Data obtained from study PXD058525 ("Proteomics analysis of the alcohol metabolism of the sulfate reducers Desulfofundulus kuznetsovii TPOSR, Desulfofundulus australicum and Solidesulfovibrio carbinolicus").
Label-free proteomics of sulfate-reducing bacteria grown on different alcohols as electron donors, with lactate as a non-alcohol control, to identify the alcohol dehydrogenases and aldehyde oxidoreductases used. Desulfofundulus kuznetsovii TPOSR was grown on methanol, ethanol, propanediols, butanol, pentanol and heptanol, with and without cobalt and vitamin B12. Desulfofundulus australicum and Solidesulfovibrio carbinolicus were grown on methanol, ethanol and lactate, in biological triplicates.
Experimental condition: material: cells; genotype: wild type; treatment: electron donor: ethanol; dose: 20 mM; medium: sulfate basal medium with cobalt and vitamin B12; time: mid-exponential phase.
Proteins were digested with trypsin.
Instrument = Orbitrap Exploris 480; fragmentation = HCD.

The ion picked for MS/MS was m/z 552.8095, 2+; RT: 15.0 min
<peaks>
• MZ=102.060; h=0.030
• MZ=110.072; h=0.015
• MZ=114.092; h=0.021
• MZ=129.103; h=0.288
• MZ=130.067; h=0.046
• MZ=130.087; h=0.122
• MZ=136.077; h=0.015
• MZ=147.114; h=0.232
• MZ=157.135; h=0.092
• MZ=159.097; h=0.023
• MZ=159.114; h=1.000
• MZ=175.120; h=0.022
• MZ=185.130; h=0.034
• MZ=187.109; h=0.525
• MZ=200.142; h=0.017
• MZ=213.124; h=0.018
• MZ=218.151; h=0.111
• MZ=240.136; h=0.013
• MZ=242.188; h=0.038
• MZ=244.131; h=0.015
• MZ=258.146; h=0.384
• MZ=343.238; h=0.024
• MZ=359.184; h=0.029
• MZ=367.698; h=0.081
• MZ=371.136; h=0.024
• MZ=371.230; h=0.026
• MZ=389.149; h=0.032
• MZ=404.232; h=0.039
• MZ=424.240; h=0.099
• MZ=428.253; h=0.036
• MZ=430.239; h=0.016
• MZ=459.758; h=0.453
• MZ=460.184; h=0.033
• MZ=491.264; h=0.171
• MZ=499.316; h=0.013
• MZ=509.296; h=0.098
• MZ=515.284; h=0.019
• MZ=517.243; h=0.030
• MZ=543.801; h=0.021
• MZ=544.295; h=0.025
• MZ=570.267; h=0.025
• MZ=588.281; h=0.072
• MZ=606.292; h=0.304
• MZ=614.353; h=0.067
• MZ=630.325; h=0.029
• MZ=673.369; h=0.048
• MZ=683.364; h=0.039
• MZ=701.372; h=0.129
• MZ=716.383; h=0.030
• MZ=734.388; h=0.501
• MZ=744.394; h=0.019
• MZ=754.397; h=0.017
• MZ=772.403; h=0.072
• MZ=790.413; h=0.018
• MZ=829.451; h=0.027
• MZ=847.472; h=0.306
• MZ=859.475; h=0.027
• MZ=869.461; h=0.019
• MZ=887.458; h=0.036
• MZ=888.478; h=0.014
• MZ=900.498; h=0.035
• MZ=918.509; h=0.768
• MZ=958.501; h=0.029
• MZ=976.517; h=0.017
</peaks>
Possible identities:
#1 SVALKDSWAK 99%
Chemical formula: C50H81N13O15
Explained intensity: 89%
Backbone bonds with an ion: 9 of 9
Protein match: Glutamine--tRNA ligase (glnS, A0A4P6I5M8)
Position in protein: 555-564
Measured neutral mass: 1103.604 Da
What each peak is:
147.114	y1
218.151	y2
404.232	y3
491.264	y4
606.292	y5
734.388	y6
367.698	y6^2+
847.472	y7
424.240	y7^2+
918.509	y8
459.758	y8^2+
509.296	y9^2+
187.109	b2
258.146	b3
371.230	b4
614.353	b6
958.501	b9
129.103	y1-H2O
130.087	y1-NH3
200.142	y2-H2O
588.281	y5-H2O
716.383	y6-H2O
359.184	y6-NH3^2+
900.498	y8-H2O
240.136	b3-H2O
869.461	b8-H2O
159.114	a2
343.238	a4
543.801	precursor-H2O^2+
544.295	precursor-NH3^2+
157.135	internal AL-CO
185.130	internal AL
242.188	internal LK
244.131	internal KD
371.136	internal DSW-H2O
389.149	internal DSW
428.253	internal ALKD
460.184	internal DSWA
517.243	internal KDSW